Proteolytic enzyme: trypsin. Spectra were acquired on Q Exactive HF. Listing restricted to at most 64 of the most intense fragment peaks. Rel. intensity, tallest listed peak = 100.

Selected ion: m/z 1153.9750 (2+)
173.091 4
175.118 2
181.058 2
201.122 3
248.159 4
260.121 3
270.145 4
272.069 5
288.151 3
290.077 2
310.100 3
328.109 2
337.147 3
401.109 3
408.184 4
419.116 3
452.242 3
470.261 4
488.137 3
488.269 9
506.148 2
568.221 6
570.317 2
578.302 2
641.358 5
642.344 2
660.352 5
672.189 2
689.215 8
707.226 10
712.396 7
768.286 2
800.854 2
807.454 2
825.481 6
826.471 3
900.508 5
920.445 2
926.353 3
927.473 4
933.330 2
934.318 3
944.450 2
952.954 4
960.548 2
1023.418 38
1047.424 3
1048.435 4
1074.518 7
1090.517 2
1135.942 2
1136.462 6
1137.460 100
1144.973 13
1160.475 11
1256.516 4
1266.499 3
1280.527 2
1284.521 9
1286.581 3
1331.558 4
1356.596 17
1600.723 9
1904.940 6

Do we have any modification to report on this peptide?
Yes, as follows: acetylation on the N-terminus, carbamidomethylation on C2, carbamidomethylation on C17 and carbamidomethylation on C18.

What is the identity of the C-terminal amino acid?
K = lysine.

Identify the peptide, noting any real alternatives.
1. (+42.01)-SC(+57.02)ESNSPFPVHPGTAEC(+57.02)C(+57.02)TK	probable, 90%

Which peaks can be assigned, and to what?
248.159: y2; 408.184: y3; 568.221: y4; 768.286: y6; 926.353: y8; 1023.418: y9; 1160.475: y10; 1356.596: y12; 1600.723: y14; 800.854: y14^2+; 290.077: b2; 419.116: b3; 506.148: b4; 707.226: b6; 1284.521: b11; 272.069: b2-H2O; 401.109: b3-H2O; 488.137: b4-H2O; 689.215: b6-H2O; 933.330: b8-H2O; 934.318: b8-NH3; 1266.499: b11-H2O; 1144.973: parent-H2O^2+; 578.302: internal PFPVH

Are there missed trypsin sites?
The peptide contains none.

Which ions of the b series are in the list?
b2, b3, b4, b6 and b11.

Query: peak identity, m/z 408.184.
The ion at m/z 408.184 is y3, corresponding to the last 3 residues (CTK), charge 1+.

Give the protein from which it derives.
Vitamin D-binding protein (GC, P02774), residues 95 to 114.